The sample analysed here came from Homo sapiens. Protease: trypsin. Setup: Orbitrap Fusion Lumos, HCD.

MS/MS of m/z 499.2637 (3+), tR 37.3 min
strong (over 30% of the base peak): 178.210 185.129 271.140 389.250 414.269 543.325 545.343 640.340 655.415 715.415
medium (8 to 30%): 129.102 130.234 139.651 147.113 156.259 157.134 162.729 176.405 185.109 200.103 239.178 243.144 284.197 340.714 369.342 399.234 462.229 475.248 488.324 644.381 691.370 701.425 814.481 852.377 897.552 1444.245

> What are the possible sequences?
AQQHWGSGVGVK[GG]K
Confidence in the match: almost certain, 99%

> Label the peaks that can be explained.
- 129.102: y1-H2O
- 147.113: y1
- 200.103: b2
- 389.250: y2
- 399.234: GVK[GG] internal
- 488.324: y3
- 545.343: y4
- 640.340: y11-NH3++
- 701.425: y6
- 852.377: b8

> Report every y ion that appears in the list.
y1, y2, y3, y4 and y6.

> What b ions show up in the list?
b2 and b8.